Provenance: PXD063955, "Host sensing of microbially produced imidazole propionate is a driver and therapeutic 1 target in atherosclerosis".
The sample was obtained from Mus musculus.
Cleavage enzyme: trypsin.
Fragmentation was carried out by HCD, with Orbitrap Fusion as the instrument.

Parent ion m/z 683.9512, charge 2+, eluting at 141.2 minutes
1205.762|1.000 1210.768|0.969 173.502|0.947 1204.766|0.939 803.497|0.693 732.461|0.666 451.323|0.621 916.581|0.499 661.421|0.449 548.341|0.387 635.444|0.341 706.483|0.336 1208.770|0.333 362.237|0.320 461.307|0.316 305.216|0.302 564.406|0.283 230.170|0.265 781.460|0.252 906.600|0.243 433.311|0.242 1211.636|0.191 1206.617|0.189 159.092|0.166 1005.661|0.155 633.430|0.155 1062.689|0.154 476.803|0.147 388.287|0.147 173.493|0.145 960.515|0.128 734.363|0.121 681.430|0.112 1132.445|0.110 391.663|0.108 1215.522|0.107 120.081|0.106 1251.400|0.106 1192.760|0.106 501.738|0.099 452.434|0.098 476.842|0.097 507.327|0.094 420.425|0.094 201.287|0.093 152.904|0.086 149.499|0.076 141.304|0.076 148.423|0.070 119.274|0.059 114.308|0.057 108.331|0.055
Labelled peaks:
451.323 → y1
564.406 → y2
635.444 → y3
706.483 → y4
906.600 → y6
461.307 → b1
548.341 → b2
661.421 → b3
732.461 → b4
803.497 → b5
916.581 → b6
433.311 → a1
633.430 → a3
Possible sequences:
- (+304.21)-RSLAALK(+304.21) (0.55)
- (+304.21)-SRLAAIK(+304.21) (0.30)
The evidence is split between these peptides.